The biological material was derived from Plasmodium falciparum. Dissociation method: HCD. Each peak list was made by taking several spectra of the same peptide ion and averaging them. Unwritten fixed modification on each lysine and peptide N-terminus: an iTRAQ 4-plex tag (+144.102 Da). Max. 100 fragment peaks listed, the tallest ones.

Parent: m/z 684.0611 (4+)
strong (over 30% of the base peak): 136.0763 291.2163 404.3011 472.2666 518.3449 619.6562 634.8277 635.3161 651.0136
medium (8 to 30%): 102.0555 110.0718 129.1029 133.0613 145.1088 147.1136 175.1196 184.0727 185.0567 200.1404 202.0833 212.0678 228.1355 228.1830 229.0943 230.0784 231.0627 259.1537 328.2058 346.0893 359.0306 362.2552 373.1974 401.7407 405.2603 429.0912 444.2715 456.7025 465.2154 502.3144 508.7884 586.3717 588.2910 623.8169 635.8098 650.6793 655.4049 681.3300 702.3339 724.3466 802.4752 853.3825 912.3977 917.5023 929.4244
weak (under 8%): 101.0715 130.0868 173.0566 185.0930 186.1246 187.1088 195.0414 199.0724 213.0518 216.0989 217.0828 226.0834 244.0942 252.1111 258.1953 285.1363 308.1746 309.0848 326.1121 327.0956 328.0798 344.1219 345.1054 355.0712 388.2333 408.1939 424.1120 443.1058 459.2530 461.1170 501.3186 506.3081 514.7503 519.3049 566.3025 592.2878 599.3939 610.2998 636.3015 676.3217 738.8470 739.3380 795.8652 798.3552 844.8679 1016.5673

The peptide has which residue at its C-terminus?
The residue is lysine (K).

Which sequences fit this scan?
NNVDNNNVDNDDDDVDFHNIK
Match probability: 99%

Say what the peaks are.
291.2163 -> y1, 404.3011 -> y2, 518.3449 -> y3, 655.4049 -> y4, 328.2058 -> y4²⁺, 802.4752 -> y5, 401.7407 -> y5²⁺, 917.5023 -> y6, 459.2530 -> y6²⁺, 1016.5673 -> y7, 508.7884 -> y7²⁺, 566.3025 -> y8²⁺, 623.8169 -> y9²⁺, 681.3300 -> y10²⁺, 738.8470 -> y11²⁺, 795.8652 -> y12²⁺, 853.3825 -> y13²⁺, 259.1537 -> b1, 373.1974 -> b2, 472.2666 -> b3, 929.4244 -> b7, 501.3186 -> y3-NH3, 844.8679 -> y13-NH3²⁺, 798.3552 -> b6-NH3, 912.3977 -> b7-NH3, 444.2715 -> a3, 344.1219 -> DNN internal, 345.1054 -> DND internal, 346.0893 -> DDD internal, 461.1170 -> DDDD internal, 110.0718 -> immonium H, 145.1088 -> tag ion, 739.3380 -> y11²⁺+i

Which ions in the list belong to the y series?
y1, y2, y3, y4, y5, y6, y7, y8, y9, y10, y11, y12 and y13.